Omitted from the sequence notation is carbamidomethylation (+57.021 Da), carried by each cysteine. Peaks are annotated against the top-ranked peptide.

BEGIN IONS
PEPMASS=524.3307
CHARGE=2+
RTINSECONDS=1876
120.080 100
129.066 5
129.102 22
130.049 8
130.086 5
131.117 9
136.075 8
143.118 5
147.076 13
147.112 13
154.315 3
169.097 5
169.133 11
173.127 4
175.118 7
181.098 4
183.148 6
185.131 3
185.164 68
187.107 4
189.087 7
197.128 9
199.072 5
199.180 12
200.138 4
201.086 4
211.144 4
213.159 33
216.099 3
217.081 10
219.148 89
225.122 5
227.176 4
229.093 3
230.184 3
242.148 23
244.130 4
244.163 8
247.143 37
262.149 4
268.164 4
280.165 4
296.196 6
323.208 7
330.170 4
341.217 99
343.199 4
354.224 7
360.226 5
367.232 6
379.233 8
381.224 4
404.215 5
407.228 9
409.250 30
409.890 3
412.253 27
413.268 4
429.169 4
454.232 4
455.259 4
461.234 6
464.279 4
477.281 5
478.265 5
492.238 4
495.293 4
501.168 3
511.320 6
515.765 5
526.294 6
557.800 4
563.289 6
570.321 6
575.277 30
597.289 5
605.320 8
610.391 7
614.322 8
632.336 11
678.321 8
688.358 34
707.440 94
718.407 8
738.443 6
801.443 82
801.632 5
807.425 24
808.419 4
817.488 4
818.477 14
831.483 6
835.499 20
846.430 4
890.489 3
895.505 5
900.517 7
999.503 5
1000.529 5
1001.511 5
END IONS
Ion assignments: 147.112 is y1 +K, 244.163 is y2 +P, 412.253 is y4 +AP, 511.320 is y5 +V, 610.391 is y6 +V, 354.224 is y7++ +P, 835.499 is y8 +Q, 213.159 is b2 +VL, 341.217 is b3 +Q, 707.440 is b7, 129.102 is y1-H2O, 130.086 is y1-NH3, 818.477 is y8-NH3, 323.208 is b3-H2O, 185.164 is a2, 268.164 is internal-VAP, 296.196 is internal-PVV, 367.232 is internal-PVVA
Best hit: VLQPVVAPPK
Probability: 0.99
Modified residues: none; Chemical formula: C50H86N12O12; Mass error: -1.9 ppm; Explained intensity: 34%; Bonds covered: 8 of 9; Protein: BRCA1-associated RING domain protein 1 (brd-1, Q21209); Protein positions: 473-482; Species: Caenorhabditis elegans

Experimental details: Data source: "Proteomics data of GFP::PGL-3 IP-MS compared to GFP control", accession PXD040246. organism=Caenorhabditis elegans. Recorded for this sample: material: embryos; treatment: heat stress (26 °C); extract: GFP-Trap immunoprecipitation. Peptides were generated by digestion with trypsin. Spectra were recorded on Orbitrap Exploris 480 using HCD fragmentation.